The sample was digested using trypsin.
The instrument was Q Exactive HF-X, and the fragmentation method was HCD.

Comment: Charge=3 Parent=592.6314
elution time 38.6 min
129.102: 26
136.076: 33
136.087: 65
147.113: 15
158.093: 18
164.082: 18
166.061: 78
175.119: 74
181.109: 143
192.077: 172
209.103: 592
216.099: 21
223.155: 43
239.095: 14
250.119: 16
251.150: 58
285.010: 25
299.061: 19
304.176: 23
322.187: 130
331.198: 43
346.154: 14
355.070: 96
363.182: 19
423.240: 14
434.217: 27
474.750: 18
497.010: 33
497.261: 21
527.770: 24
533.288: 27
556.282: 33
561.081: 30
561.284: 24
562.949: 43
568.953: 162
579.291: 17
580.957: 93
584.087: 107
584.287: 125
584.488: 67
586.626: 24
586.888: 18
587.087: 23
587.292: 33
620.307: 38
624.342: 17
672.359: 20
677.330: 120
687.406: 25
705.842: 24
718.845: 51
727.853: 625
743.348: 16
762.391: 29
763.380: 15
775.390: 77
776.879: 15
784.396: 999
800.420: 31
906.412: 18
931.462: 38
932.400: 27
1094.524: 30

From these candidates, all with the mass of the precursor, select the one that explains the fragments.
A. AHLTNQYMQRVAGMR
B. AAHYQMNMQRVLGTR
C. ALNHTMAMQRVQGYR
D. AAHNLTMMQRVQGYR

A, sequence AHLTNQYMQRVAGMR.

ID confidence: 99%
Annotated peaks: 175.119 y1, 363.182 y3, 434.217 y4, 533.288 y5, 474.750 y8++, 556.282 y9++, 620.307 y10++, 677.330 y11++, 727.853 y12++, 784.396 y13++, 568.953 y14+++, 209.103 b2, 322.187 b3, 423.240 b4, 158.093 y1-NH3, 346.154 y3-NH3, 672.359 y6-NH3, 800.420 y7-NH3, 931.462 y8-NH3, 1094.524 y9-NH3, 718.845 y12-H2O++, 775.390 y13-H2O++, 304.176 b3-H2O, 181.109 a2, 586.626 precursor-H2O+++, 216.099 int(TN), 223.155 int(HL-CO), 251.150 int(HL), 136.076 imm Y